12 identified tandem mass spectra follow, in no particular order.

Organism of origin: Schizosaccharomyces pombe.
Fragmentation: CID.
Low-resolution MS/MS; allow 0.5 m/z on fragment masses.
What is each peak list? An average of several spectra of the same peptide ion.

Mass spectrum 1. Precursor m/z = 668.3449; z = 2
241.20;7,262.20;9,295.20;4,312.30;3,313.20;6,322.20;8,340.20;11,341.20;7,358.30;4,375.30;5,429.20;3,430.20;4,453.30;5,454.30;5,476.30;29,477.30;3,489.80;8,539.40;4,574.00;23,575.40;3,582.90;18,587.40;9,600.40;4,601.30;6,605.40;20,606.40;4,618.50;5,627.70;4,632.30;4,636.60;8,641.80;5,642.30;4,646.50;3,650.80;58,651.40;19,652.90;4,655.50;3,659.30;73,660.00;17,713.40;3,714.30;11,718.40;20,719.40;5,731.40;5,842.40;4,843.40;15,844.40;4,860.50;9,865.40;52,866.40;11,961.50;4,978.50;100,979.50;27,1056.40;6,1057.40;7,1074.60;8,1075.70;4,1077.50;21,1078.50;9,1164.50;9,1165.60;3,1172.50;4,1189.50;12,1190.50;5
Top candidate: GNSVIM[Oxidation]IETLDK - near certain, 99%
Modified residues: oxidation on M6
Organism: Schizosaccharomyces pombe
Assigned peaks: b3-H2O+ 241.20, y2+ 262.20, b4-H2O+ 340.20, y3+ 375.30, b5-H2O+ 453.30, y4+ 476.30, y4+ M+1 477.30, y8++ 489.80, y9++ 539.40, y10-H2O++ 574.00, y10++ 582.90, y5-H2O+ 587.40, b6-H2O+ 600.40, b6-NH3+ 601.30, y5+ 605.40, y5+ M+1 606.40, prec-H2O++ 659.30, b7-H2O+ 713.40, b7-NH3+ 714.30, y6+ 718.40, y6+ M+1 719.40, b7+ 731.40, b8-H2O+ 842.40, b8-NH3+ 843.40, b8-NH3+ M+1 844.40, b8+ 860.50, y7+ 865.40, y7+ M+1 866.40, y8+ 978.50, y8+ M+1 979.50, b10-H2O+ 1056.40, b10-NH3+ 1057.40, b10+ 1074.60, b10+ M+1 1075.70, y9+ 1077.50, y9+ M+1 1078.50, y10+ 1164.50, y10+ M+1 1165.60, b11-NH3+ 1172.50, b11+ 1189.50, b11+ M+1 1190.50

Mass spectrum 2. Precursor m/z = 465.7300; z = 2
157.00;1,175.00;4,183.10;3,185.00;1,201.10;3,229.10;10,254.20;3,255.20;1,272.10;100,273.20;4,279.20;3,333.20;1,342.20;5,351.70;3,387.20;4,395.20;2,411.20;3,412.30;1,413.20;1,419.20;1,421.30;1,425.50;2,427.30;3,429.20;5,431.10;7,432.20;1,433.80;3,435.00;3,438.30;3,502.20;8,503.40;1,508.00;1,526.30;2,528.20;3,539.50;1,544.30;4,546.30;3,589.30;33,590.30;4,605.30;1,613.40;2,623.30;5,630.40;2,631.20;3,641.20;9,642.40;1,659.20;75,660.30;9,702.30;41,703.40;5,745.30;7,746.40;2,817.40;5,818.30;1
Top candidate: IDISDDPR - near certain, 99%
Modified residues: none
Organism: Schizosaccharomyces pombe
Assigned peaks: y1+ 175.00, a2+ 201.10, b2+ 229.10, y2-H2O+ 254.20, y2+ 272.10, b3+ 342.20, y6++ 351.70, y3+ 387.20, b4-H2O+ 411.20, b4+ 429.20, y4+ 502.20, y4+ M+1 503.40, b5+ 544.30, y5+ 589.30, y5+ M+1 590.30, b6-H2O+ 641.20, b6+ 659.20, b6+ M+1 660.30, y6+ 702.30, y6+ M+1 703.40, y7+ 817.40, y7+ M+1 818.30

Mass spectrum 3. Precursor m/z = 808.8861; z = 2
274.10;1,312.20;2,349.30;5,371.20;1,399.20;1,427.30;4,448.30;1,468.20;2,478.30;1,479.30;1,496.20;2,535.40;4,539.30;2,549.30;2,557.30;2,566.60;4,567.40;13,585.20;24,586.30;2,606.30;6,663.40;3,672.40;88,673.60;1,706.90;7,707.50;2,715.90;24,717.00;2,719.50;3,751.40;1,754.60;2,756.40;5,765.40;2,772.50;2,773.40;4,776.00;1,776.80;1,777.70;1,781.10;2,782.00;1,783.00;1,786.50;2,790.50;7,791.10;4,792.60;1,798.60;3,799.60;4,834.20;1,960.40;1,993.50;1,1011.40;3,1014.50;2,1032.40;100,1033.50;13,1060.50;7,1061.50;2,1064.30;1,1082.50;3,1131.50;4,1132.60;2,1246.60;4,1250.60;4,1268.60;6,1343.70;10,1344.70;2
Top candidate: DASPDVPTDIASVSDK - near certain, 99%
Modified residues: none
Organism: Schizosaccharomyces pombe
Assigned peaks: y3+ 349.30, y5+ 535.40, y11++ 566.60, b6-H2O+ 567.40, b6+ 585.20, b6+ M+1 586.30, y6+ 606.30, y13-H2O++ 663.40, y13++ 672.40, y14-H2O++ 706.90, y14++ 715.90, y7+ 719.50, b10+ 1011.40, y10+ 1032.40, y10+ M+1 1033.50, b11+ 1082.50, y11+ 1131.50, y11+ M+1 1132.60, y12+ 1246.60, b13-H2O+ 1250.60, b13+ 1268.60, y13+ 1343.70, y13+ M+1 1344.70

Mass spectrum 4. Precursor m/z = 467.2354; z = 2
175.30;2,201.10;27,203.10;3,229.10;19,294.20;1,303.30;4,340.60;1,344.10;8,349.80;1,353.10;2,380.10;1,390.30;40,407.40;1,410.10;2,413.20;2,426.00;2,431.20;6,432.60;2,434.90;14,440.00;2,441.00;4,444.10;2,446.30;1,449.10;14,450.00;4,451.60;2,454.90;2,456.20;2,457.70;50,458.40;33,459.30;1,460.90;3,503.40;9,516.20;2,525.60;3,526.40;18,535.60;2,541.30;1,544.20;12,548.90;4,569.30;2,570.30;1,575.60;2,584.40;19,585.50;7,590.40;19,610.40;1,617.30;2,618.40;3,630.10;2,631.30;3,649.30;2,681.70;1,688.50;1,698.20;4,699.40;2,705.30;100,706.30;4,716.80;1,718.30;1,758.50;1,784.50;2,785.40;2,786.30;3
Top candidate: DIDSISQR - near certain, 99%
Modified residues: none
Organism: Schizosaccharomyces pombe
Assigned peaks: a2+ 201.10, b2+ 229.10, y2+ 303.30, b3+ 344.10, y3+ 390.30, b4+ 431.20, prec-H2O++ 458.40, y4+ 503.40, b5-H2O+ 526.40, b5+ 544.20, y5+ 590.40, b6+ 631.30, y6+ 705.30, y6+ M+1 706.30

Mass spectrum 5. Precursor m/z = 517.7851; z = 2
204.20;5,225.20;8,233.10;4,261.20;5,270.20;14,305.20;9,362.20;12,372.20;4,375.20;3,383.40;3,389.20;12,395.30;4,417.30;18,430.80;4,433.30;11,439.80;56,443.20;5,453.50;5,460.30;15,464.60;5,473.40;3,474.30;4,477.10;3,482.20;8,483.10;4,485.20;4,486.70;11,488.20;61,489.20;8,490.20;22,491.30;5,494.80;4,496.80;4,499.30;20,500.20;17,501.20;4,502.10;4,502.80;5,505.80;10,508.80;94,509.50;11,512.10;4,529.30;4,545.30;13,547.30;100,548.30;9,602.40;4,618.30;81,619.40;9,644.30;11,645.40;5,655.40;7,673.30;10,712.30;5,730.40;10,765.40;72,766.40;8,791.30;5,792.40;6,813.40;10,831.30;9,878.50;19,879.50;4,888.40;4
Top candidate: GVLFAGGAGTGK - near certain, 99%
Modified residues: none
Organism: Schizosaccharomyces pombe
Assigned peaks: y2+ 204.20, b3+ 270.20, y3+ 305.20, y4+ 362.20, a4+ 389.20, b4+ 417.30, y5+ 433.30, y10++ 439.80, a5+ 460.30, b5+ 488.20, b5+ M+1 489.20, y6+ 490.20, y6+ M+1 491.30, prec-H2O++ 508.80, y7-H2O+ 529.30, b6+ 545.30, y7+ 547.30, y7+ M+1 548.30, b7+ 602.40, y8+ 618.30, y8+ M+1 619.40, b8-H2O+ 655.40, b8+ 673.30, b9-H2O+ 712.30, b9+ 730.40, y9+ 765.40, y9+ M+1 766.40, b10-H2O+ 813.40, b10+ 831.30, y10+ 878.50, y10+ M+1 879.50, b11+ 888.40

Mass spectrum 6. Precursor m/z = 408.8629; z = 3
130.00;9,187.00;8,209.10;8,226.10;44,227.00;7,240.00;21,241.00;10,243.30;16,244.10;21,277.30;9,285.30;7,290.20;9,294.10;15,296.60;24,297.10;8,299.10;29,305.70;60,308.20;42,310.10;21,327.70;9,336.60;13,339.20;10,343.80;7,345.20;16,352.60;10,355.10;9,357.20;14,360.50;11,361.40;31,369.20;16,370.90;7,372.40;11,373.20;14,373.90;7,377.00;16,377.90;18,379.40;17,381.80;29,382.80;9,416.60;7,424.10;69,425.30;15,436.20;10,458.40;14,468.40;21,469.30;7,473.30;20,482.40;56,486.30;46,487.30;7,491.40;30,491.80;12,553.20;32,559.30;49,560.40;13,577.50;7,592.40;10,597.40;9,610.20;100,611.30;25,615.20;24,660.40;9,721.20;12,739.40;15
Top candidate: DKLEEGENYK - near certain, 99%
Modified residues: none
Organism: Schizosaccharomyces pombe
Assigned peaks: y1-NH3+ 130.00, b2-H2O+ 226.10, b2+ 244.10, y5++ 305.70, b5++ 308.20, y2+ 310.10, b6-H2O++ 327.70, b6++ 336.60, b3+ 357.20, y3+ 424.10, y3+ M+1 425.30, b8++ 458.40, b4+ 486.30, b4+ M+1 487.30, y8++ 491.40, y4+ 553.20, y5+ 610.20, y5+ M+1 611.30, b5+ 615.20

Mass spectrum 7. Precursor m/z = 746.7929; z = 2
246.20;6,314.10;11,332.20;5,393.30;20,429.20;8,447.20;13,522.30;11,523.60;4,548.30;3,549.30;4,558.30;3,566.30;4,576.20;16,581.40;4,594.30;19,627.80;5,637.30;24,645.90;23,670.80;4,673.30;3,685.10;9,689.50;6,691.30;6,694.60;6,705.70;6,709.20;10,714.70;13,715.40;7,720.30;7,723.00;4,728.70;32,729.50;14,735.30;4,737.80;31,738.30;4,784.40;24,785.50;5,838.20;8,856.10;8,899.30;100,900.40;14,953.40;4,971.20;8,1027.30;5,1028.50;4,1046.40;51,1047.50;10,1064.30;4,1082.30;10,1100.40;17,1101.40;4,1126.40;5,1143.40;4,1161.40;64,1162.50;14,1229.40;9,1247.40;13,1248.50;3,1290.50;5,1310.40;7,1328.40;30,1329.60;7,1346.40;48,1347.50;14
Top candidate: DSEDFDM[Oxidation]DEFVK - near certain, 99%
Modified residues: oxidation on M7
Organism: Schizosaccharomyces pombe
Assigned peaks: y2+ 246.20, b3-H2O+ 314.10, b3+ 332.20, y3+ 393.30, b4-H2O+ 429.20, b4+ 447.20, y4+ 522.30, a5+ 566.30, b5-H2O+ 576.20, y9++ 581.40, b5+ 594.30, y5+ 637.30, y10++ 645.90, y11++ 689.50, b6-H2O+ 691.30, b6+ 709.20, prec-H2O++ 737.80, y6+ 784.40, y6+ M+1 785.50, b7-H2O+ 838.20, b7+ 856.10, y7+ 899.30, y7+ M+1 900.40, b8-H2O+ 953.40, b8+ 971.20, y8+ 1046.40, y8+ M+1 1047.50, b9-H2O+ 1082.30, b9+ 1100.40, b9+ M+1 1101.40, y9-H2O+ 1143.40, y9+ 1161.40, y9+ M+1 1162.50, b10-H2O+ 1229.40, b10+ 1247.40, b10+ M+1 1248.50, y10+ 1290.50, b11-H2O+ 1328.40, b11-H2O+ M+1 1329.60, b11+ 1346.40, b11+ M+1 1347.50

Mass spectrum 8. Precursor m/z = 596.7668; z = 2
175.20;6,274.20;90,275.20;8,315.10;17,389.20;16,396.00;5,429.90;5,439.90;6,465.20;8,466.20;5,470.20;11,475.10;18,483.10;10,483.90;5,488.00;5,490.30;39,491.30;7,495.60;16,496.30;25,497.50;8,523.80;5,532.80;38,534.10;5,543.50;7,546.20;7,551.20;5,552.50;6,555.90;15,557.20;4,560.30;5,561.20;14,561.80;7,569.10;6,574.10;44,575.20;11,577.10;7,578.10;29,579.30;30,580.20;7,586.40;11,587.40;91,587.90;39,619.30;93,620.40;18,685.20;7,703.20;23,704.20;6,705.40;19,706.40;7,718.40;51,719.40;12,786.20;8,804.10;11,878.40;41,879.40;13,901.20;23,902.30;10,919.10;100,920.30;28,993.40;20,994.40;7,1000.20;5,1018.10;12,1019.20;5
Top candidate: AGADC[Carbamidomethyl]VETDVR - near certain, 99%
Modified residues: carbamidomethylation on C5
Organism: Schizosaccharomyces pombe
Assigned peaks: y1+ 175.20, y2+ 274.20, b4+ 315.10, y3+ 389.20, y7++ 439.90, b5+ 475.10, y4+ 490.30, y4+ M+1 491.30, y9++ 532.80, a6+ 546.20, b6-NH3+ 557.20, y10++ 561.20, b6+ 574.10, b6+ M+1 575.20, prec-H2O++ 587.40, y5+ 619.30, y5+ M+1 620.40, b7-H2O+ 685.20, b7+ 703.20, b7+ M+1 704.20, y6+ 718.40, y6+ M+1 719.40, b8-H2O+ 786.20, y7+ 878.40, y7+ M+1 879.40, y8+ 993.40, y8+ M+1 994.40

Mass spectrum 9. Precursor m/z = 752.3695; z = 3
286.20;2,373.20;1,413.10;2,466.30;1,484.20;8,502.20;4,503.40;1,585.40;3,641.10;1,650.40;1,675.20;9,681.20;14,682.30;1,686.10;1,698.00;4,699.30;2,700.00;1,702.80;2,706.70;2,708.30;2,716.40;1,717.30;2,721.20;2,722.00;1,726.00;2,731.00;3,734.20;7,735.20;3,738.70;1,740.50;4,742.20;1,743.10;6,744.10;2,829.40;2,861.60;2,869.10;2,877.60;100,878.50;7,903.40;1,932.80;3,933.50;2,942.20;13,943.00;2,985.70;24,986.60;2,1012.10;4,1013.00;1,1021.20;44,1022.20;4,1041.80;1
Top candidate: DVASEPYVNGVQSQEHLPSAK - very likely, 90%
Modified residues: none
Organism: Schizosaccharomyces pombe
Assigned peaks: b5-H2O+ 484.20, b5+ 502.20, b5+ M+1 503.40, y16+++ 585.40, y19-H2O+++ 675.20, y19+++ 681.20, y13++ 698.00, y16++ 877.60, y17++ 942.20, y18++ 985.70, y19-H2O++ 1012.10, y19++ 1021.20

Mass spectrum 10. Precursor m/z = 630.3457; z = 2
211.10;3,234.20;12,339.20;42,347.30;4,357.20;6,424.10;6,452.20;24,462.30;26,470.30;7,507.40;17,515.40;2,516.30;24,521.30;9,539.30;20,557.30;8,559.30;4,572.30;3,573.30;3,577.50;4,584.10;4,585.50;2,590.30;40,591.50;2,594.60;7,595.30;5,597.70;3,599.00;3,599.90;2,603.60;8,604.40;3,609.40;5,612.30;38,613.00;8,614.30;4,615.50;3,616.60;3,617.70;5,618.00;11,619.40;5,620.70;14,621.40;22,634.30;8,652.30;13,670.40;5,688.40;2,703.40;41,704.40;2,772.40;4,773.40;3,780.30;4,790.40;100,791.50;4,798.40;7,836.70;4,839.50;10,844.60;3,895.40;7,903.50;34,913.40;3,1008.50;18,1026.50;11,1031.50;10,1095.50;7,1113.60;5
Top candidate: EVQLSLQDISK - near certain, 99%
Modified residues: none
Organism: Schizosaccharomyces pombe
Assigned peaks: b2-H2O+ 211.10, y2+ 234.20, b3-H2O+ 339.20, y3+ 347.30, b3+ 357.20, b4-H2O+ 452.20, y4+ 462.30, b4+ 470.30, y9-H2O++ 507.40, y9++ 516.30, b5-H2O+ 539.30, b5+ 557.30, y5-H2O+ 572.30, y5-NH3+ 573.30, y5+ 590.30, prec-H2O++ 621.40, b6-H2O+ 652.30, b6+ 670.40, y6+ 703.40, y6+ M+1 704.40, y7-H2O+ 772.40, y7+ 790.40, y7+ M+1 791.50, b7+ 798.40, b8-H2O+ 895.40, y8+ 903.50, b8+ 913.40, b9-H2O+ 1008.50, b9+ 1026.50, y9+ 1031.50, b10-H2O+ 1095.50

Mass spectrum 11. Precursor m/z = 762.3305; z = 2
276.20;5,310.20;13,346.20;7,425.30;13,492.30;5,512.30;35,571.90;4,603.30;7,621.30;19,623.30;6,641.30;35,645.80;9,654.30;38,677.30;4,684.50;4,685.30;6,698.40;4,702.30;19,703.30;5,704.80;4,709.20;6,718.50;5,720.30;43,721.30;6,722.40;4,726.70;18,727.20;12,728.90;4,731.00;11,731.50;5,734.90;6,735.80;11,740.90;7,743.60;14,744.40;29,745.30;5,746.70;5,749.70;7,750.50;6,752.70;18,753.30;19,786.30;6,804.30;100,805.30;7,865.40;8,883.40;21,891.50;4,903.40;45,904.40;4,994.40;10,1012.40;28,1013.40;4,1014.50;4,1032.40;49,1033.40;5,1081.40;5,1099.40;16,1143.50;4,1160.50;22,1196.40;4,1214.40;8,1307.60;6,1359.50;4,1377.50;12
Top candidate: DTFQEVYESDYK - near certain, 99%
Modified residues: none
Organism: Schizosaccharomyces pombe
Assigned peaks: y2+ 310.20, b3-H2O+ 346.20, y3+ 425.30, b4+ 492.30, y4+ 512.30, b5-H2O+ 603.30, b5+ 621.30, y5-H2O+ 623.30, y5+ 641.30, y10++ 654.30, b6-H2O+ 702.30, y11++ 704.80, b6+ 720.30, b6+ M+1 721.30, prec-H2O++ 753.30, y6-H2O+ 786.30, y6+ 804.30, y6+ M+1 805.30, b7-H2O+ 865.40, b7+ 883.40, y7+ 903.40, y7+ M+1 904.40, b8-H2O+ 994.40, b8+ 1012.40, b8+ M+1 1013.40, y8-H2O+ 1014.50, y8+ 1032.40, y8+ M+1 1033.40, b9-H2O+ 1081.40, b9+ 1099.40, y9-NH3+ 1143.50, y9+ 1160.50, b10-H2O+ 1196.40, b10+ 1214.40, y10+ 1307.60, b11-H2O+ 1359.50, b11+ 1377.50

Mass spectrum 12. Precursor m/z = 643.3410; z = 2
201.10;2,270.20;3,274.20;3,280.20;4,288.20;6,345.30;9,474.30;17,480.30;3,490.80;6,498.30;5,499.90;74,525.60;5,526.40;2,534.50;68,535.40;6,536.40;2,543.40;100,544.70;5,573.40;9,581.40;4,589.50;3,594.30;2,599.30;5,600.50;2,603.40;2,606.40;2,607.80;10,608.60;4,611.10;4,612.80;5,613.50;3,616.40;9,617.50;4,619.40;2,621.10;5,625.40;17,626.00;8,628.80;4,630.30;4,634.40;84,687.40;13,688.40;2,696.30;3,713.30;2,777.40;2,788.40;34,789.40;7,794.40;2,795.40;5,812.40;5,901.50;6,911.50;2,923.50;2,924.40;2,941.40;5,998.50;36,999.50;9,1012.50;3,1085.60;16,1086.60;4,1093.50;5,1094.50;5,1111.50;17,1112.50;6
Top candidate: AESPITNVEAVR - near certain, 99%
Modified residues: none
Organism: Schizosaccharomyces pombe
Assigned peaks: b2+ 201.10, b3-H2O+ 270.20, y2+ 274.20, b3+ 288.20, y3+ 345.30, y4+ 474.30, b5-H2O+ 480.30, b5+ 498.30, y9++ 499.90, y10-H2O++ 534.50, y10++ 543.40, y5+ 573.40, b6+ 599.30, y11++ 607.80, prec-H2O++ 634.40, y6+ 687.40, y6+ M+1 688.40, b7-NH3+ 696.30, b7+ 713.30, y7+ 788.40, y7+ M+1 789.40, b8-H2O+ 794.40, b8-NH3+ 795.40, b8+ 812.40, y8+ 901.50, b9-H2O+ 923.50, b9-NH3+ 924.40, b9+ 941.40, y9+ 998.50, y9+ M+1 999.50, b10+ 1012.50, y10+ 1085.60, y10+ M+1 1086.60, b11-H2O+ 1093.50, b11-NH3+ 1094.50, b11+ 1111.50, b11+ M+1 1112.50